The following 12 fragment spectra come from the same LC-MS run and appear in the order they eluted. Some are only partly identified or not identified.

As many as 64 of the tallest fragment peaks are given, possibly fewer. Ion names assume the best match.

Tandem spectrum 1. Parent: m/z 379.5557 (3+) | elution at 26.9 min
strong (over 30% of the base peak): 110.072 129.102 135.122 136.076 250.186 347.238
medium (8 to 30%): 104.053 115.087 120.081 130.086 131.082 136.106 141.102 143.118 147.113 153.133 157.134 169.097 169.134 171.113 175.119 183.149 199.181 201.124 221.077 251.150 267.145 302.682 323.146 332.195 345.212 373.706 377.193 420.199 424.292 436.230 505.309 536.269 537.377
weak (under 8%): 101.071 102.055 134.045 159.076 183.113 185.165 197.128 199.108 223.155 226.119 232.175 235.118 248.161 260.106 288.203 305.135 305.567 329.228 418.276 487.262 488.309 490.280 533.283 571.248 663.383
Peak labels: y3 at 347.238, y1-H2O at 135.122, imm(H) at 110.072, y2 at 250.186, y1 at 153.133, y5 at 505.309, b3 at 323.146, b4 at 436.230, b5²⁺ at 267.145, y1-NH3 at 136.106, y2-H2O at 232.175, y4 at 418.276, b3-H2O at 305.135, b5 at 533.283, y3-H2O at 329.228, imm(Q) at 101.071
Putative IDs:
1. GQHLPVSAPPK(+6.02) (99%)
Mass error: +0.7 ppm
Bonds covered: 8 of 10

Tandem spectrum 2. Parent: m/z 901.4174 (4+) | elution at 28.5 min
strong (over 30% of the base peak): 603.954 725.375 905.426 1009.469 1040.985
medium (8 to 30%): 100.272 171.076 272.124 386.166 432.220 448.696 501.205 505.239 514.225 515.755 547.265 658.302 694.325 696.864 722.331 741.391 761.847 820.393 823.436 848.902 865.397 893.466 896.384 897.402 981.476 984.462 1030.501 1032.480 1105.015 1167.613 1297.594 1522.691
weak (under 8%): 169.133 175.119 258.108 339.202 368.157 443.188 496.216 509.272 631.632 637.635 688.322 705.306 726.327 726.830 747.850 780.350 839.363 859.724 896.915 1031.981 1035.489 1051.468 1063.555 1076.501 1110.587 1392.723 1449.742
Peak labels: y22²⁺ at 1040.985, y19²⁺ at 905.426, b11 at 1009.469, y19³⁺ at 603.954, y15²⁺ at 722.331, b5 at 501.205, y22³⁺ at 694.325, y10²⁺ at 515.755, y28³⁺ at 865.397, y10 at 1030.501, b10 at 896.384, a11 at 981.476, y28²⁺ at 1297.594, y24²⁺ at 1105.015, internal P(+15.99)G at 171.076, y4 at 432.220, y13²⁺ at 658.302, b10²⁺ at 448.696, b20²⁺ at 897.402, y17²⁺ at 820.393, internal P(+15.99)GSQGA at 514.225, b17²⁺ at 761.847, y22-NH3²⁺ at 1032.480, b17 at 1522.691, internal P(+15.99)GT at 272.124, y18²⁺ at 848.902, y17³⁺ at 547.265, internal P(+15.99)GSQ at 386.166, y21²⁺ at 984.462, b11²⁺ at 505.239, b9 at 839.363, b16²⁺ iso1 at 726.830, y22-H2O²⁺ at 1031.981, b16²⁺ at 726.327, y23²⁺ at 1076.501, internal P(+15.99)GPAGL at 509.272, internal PAGL at 339.202, parent-H2O⁴⁺ at 896.915, internal P(+15.99)GS at 258.108, y1 at 175.119, y20³⁺ at 637.635, internal P(+15.99)GSQG at 443.188
Putative IDs:
1. GDRGDP(+15.99)GPAGLP(+15.99)GSQGAP(+15.99)GTP(+15.99)GPVGAP(+15.99)GDAGQRGEP(+15.99)GSR (35%)

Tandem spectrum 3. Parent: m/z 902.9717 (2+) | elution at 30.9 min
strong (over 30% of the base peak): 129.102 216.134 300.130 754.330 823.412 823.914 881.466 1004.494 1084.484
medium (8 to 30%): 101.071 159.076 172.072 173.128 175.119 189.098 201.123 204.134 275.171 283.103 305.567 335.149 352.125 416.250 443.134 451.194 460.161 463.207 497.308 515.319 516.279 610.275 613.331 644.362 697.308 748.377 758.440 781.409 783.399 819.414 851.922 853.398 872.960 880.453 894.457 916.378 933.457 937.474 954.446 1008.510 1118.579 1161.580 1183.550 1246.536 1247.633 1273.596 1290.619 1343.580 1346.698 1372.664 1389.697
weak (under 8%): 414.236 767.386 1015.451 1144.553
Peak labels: y9 at 1004.494, b5 at 515.319, y8 at 933.457, parent-NH3²⁺ at 894.457, y1 at 175.119, internal NAC(+57.02)N at 460.161, b5-H2O at 497.308, y11 at 1290.619, y11-NH3 at 1273.596, y7 at 819.414, a2 at 173.128, b6 at 644.362, y12-NH3 at 1372.664, y6 at 748.377, b2 at 201.123, y10 at 1161.580, y12 at 1389.697, b4 at 416.250, y10-NH3 at 1144.553, internal NSVI at 414.236
Putative IDs:
1. SLSKVER(+0.98)ANAC(+57.02)NSVIR (90%)
Mass error: +1.5 ppm
Bonds covered: 9 of 15

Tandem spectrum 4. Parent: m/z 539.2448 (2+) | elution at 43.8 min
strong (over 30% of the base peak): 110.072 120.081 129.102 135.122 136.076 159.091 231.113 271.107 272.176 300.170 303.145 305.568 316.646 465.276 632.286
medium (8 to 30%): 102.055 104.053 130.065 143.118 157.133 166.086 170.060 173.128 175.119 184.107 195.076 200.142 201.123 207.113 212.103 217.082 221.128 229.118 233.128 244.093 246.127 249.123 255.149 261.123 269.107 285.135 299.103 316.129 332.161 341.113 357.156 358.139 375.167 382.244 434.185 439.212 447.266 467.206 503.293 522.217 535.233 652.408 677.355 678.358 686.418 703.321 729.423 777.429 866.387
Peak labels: imm(H) at 110.072, y2 at 303.145, imm(Y) at 136.076, imm(F) at 120.081, y5 at 632.286, y5²⁺ at 316.646, b3-NH3 at 358.139, y6 at 703.321, b3 at 375.167, imm(M) at 104.053, b2 at 212.103, b2-NH3 at 195.076, y3 at 434.185, internal PTMH at 467.206, a2 at 184.107, y1 at 166.086, internal PYA at 332.161, b3-H2O at 357.156, y7 at 866.387, y4 at 535.233, y2-H2O at 285.135
Putative IDs:
1. NPYAPTMHF (99%)
Mass error: +0.1 ppm
Bonds covered: 7 of 8

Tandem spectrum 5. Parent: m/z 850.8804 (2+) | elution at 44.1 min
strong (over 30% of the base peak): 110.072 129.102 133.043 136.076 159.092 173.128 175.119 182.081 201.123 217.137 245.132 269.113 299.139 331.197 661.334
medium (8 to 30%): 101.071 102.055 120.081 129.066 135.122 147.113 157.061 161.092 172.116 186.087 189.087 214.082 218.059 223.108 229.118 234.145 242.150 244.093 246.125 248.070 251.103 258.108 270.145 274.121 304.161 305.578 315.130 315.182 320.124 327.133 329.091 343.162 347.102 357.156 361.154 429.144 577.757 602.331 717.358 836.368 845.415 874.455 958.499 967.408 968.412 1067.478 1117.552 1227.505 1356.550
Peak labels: imm(C(cam)) at 133.043, y2 at 269.113, imm(W) at 159.092, imm(Y) at 136.076, y1 at 182.081, b5 at 602.331, internal EGC(+57.02)-H2O at 329.091, y2-H2O at 251.103, b7 at 845.415, b3-H2O at 357.156, imm(Q) at 101.071, b2 at 189.087, b8 at 958.499, y3 at 429.144, b6 at 717.358, internal EGC(+57.02) at 347.102, internal QEG at 315.130, a2 at 161.092, internal VDQ at 343.162, imm(E) at 102.055
Putative IDs:
1. TSWKVDQLQEGC(+57.02)SY (99%)
Mass error: -2.9 ppm
Bonds covered: 8 of 13

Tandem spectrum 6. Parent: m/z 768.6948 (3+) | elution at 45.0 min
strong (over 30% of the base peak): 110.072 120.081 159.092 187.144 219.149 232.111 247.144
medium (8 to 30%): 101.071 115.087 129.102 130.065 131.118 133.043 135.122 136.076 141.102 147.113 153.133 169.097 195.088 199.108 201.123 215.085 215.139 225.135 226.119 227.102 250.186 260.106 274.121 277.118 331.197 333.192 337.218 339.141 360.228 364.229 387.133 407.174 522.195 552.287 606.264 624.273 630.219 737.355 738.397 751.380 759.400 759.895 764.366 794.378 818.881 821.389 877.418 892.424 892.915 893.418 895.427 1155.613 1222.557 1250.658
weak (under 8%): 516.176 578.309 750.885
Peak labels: b2 at 247.144, a2 at 219.149, imm(F) at 120.081, imm(H) at 110.072, y1-H2O at 135.122, y15²⁺ iso1 at 893.418, y10 at 1155.613, imm(C(cam)) at 133.043, y3 at 364.229, y2 at 250.186, internal C(+57.02)PE at 387.133, b3 at 360.228, y1 at 153.133, y15²⁺ at 892.915, internal PEC(+57.02)EN at 630.219, internal PEC(+57.02)E at 516.176, y10²⁺ at 578.309
Putative IDs:
1. FVLC(+57.02)PEC(+57.02)ENPETDLHVNPK(+6.02) (90%)
Mass error: -1.4 ppm
Bonds covered: 7 of 18

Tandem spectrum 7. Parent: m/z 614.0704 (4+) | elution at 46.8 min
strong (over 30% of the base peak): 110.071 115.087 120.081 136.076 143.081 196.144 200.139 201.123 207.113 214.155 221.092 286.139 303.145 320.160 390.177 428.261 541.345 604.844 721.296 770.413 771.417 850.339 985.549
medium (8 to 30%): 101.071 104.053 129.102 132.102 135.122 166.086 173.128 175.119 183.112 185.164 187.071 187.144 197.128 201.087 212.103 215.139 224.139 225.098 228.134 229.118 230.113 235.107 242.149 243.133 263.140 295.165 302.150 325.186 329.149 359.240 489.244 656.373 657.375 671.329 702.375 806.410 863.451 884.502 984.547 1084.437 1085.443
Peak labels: -
Putative IDs: no peptide assigned

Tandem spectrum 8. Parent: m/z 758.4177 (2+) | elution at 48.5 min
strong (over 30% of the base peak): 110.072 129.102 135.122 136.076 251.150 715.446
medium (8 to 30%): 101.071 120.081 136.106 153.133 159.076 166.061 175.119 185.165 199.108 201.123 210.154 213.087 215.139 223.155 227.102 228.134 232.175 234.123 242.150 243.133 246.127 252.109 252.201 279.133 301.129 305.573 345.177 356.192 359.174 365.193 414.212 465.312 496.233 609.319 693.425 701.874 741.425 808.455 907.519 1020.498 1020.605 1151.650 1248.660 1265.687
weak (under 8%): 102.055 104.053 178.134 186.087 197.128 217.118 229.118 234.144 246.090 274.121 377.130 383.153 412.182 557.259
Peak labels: b2 at 251.150, y1-H2O at 135.122, imm(H) at 110.072, b3 at 365.193, a2 at 223.155, y1 at 153.133, y11 at 1265.687, y8 at 907.519, b4 at 496.233, y2 at 252.201, y4 at 465.312, y6 at 693.425, y1-NH3 at 136.106, y10 at 1151.650, y7 at 808.455, b5 at 609.319, y12²⁺ at 701.874, y9 at 1020.605, internal NMI at 359.174, y11-NH3 at 1248.660, imm(M) at 104.053
Putative IDs:
1. LHNMIVDLDNVVK(+6.02) (99%)
Mass error: -0.9 ppm
Bonds covered: 10 of 12

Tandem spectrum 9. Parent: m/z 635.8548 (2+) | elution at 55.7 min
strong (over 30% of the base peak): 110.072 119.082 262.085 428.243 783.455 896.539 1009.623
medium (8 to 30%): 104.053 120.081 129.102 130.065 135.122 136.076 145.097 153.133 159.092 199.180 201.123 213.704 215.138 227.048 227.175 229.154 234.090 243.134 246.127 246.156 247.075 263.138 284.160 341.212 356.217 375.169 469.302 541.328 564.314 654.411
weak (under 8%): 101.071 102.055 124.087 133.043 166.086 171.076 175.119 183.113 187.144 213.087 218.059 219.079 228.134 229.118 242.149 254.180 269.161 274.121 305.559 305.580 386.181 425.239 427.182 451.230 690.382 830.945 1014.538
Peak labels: b2 at 262.085, y8 at 896.539, y9 at 1009.623, y7 at 783.455, y4 at 428.243, y5 at 541.328, b3 at 375.169, internal ILE at 356.217, a2 at 234.090, y6 at 654.411, y3 at 341.212, y1-H2O at 135.122, y1 at 153.133, internal ILEI at 469.302, y2 at 254.180, imm(E) at 102.055, imm(C(cam)) at 133.043
Putative IDs:
1. TC(+57.02)ILEILSSTK(+6.02) (99%)
Mass error: +0.4 ppm
Bonds covered: 9 of 10

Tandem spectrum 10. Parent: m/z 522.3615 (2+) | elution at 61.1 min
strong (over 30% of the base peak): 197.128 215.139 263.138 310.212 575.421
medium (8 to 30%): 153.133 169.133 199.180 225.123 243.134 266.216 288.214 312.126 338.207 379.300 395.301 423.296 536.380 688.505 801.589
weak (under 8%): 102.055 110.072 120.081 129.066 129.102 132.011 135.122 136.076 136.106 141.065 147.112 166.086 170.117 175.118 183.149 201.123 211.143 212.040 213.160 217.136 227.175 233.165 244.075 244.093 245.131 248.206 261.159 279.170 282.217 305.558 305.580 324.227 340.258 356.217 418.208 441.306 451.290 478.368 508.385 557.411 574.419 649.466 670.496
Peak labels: y5 at 575.421, a2 at 215.139, internal LPV at 310.212, internal PV at 197.128, b2 at 243.134, internal LLPV at 423.296, y6 at 688.505, y3 at 379.300, y7 at 801.589, b3-H2O at 338.207, internal LL-CO at 199.180, y2 at 266.216, y1 at 153.133, internal PV-CO at 169.133, b2-H2O at 225.123, y5²⁺ at 288.214, y1-H2O at 135.122, internal LL at 227.175, b3 at 356.217, y1-NH3 at 136.106, a1 at 102.055, y4 at 478.368, internal LP at 211.143, y2-H2O at 248.206, internal VL at 213.160, internal LLP at 324.227, internal LP-CO at 183.149, b4-H2O at 451.290, internal LLL at 340.258
Putative IDs:
1. ELLLPVLIK(+6.02) (99%)
Mass error: -1.2 ppm
Bonds covered: 7 of 8

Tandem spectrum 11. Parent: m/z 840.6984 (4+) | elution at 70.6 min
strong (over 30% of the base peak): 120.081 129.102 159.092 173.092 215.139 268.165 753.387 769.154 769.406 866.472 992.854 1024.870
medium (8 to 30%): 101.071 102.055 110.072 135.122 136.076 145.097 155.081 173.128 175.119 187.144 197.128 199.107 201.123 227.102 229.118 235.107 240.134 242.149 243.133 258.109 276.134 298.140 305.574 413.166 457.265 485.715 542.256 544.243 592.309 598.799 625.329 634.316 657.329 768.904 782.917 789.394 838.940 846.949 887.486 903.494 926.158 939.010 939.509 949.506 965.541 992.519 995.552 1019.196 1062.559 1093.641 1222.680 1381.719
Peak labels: y27³⁺ at 1024.870, b3-H2O at 268.165, y7 at 866.472, y27⁴⁺ iso1 at 769.154, internal TL at 215.139, y26³⁺ iso1 at 992.854, y6 at 753.387, b2 at 173.092, y27⁴⁺ iso2 at 769.406, y8 at 965.541, imm(Y) at 136.076, b2-H2O at 155.081, internal PE at 227.102, y25³⁺ at 949.506, y5 at 625.329, y1 at 175.119, y16²⁺ iso1 at 939.509, a2 at 145.097, internal PE-CO at 199.107, y10 at 1222.680, internal TL-CO at 187.144, y13²⁺ at 782.917, y14²⁺ at 846.949, y23³⁺ at 887.486, internal SI at 201.123, y17²⁺ at 995.552, y27⁴⁺ at 768.904, y9 at 1093.641, y26³⁺ at 992.519, y15²⁺ at 903.494, y16²⁺ at 939.010, y28³⁺ at 1062.559, imm(Q) at 101.071, internal PEAD at 413.166, internal TL-H2O at 197.128, internal PEA at 298.140, imm(E) at 102.055, internal IQ at 242.149, internal SI-CO at 173.128, internal EV at 229.118
Putative IDs:
1. ATLPEADGERQSILAIQNEVEKVIQSYSIR via the M+2 peak (98%)
Bonds covered: 17 of 29

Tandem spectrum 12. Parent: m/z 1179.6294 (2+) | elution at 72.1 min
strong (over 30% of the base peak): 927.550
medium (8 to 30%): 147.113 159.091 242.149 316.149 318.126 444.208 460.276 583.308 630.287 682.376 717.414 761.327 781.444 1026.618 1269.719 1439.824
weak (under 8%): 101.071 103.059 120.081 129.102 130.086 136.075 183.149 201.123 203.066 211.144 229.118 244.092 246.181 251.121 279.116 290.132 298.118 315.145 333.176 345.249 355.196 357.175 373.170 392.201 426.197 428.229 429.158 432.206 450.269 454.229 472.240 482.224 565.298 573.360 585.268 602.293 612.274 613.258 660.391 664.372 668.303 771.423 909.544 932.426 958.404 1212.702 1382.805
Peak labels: y9 at 927.550, y12 at 1269.719, b5 at 630.287, y10 at 1026.618, internal PIGSLD at 583.308, b4 at 444.208, y7 at 717.414, internal LQ at 242.149, y14 at 1439.824, b3 at 316.149, b6 at 761.327, y4 at 460.276, imm(W) at 159.091, y1 at 147.113, internal WM at 318.126, y2 at 246.181, y1-H2O at 129.102, a5 at 602.293, y11 at 1212.702, b5-NH3 at 613.258, b4-H2O at 426.197, y3 at 345.249, b5-H2O at 612.274, y9-H2O at 909.544, internal QW at 315.145, imm(Q) at 101.071, internal PI at 211.144, internal WM-CO at 290.132, internal PI-CO at 183.149, y6 at 660.391, y5 at 573.360, internal DLQ at 357.175, internal PIGS at 355.196, internal GSLD at 373.170, internal SL at 201.123, y13 at 1382.805, b2 at 203.066, internal LQW at 428.229, y1-NH3 at 130.086, internal DL at 229.118
Putative IDs:
1. SDLQWMRGIGWVPIGSLDVVK via the M+2 peak (99%)
Bonds covered: 18 of 20

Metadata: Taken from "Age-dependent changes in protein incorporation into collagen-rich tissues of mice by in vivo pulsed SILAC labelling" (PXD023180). Sample from Mus musculus. Male mice were fed a heavy-lysine SILAC diet for 3-week pulses at different ages (weaning to 7 weeks, with or without a 3-week light chase; 12–15 weeks; 42–45 weeks). The study measured new protein incorporation into cartilage, bone, skin and plasma to follow proteome turnover during skeletal growth and ageing. Sample conditions: treatment: pulsed SILAC heavy lysine diet. Protein digestion was performed with trypsin. Fragmented using HCD.